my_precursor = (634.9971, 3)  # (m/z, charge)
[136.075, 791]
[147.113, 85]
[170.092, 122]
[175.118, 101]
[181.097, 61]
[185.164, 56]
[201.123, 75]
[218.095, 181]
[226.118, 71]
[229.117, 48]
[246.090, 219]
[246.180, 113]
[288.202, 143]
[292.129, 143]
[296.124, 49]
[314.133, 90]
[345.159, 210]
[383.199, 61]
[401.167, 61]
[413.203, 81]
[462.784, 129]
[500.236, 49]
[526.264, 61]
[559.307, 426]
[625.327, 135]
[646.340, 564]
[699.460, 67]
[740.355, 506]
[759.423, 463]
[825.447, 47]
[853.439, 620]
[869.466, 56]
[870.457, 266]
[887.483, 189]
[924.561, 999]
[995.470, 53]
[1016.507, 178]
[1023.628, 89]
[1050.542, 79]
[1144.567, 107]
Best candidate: GGDKPAVDLYQLSPSEVK (confident)
Mods: none; Chemical formula: C84H135N21O29; Matched intensity: 67%; Backbone bonds with an ion: 10 of 17; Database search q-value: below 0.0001; Source protein: Phosphorylase b kinase regulatory subunit beta (Phkb, Q7TSH2); Position in protein: 883-900; Protein's organism: Mus musculus; Order not shown by the fragments: G1-A6, P14-E16
Peak annotations:
ion	m/z
Y immonium	136.08
b9	853.44
y6	646.34
b8	740.36
y7	759.42
y5	559.31
y8-NH3	870.46
y8	887.48
b10	1016.51
internal-YQ	292.13
b7	625.33
y2	246.18
b11	1144.57
internal-PSE	314.13
y1	147.11
internal-PSEV	413.20
y9	1050.54
internal-LS	201.12
b6	526.26
internal-SPSE	401.17
y8-H2O	869.47
internal-PSE-H2O	296.12
internal-DL	229.12
a9	825.45

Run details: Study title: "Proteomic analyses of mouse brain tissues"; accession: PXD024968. Sample organism: Mus musculus. Tissue proteins run briefly into an SDS-PAGE gel, single band excised, trypsin digested; label-free shotgun LC-MS/MS on a Q Exactive HF; Mascot search against mouse SwissProt. Cleaved with trypsin. Acquired on Q Exactive HF with HCD.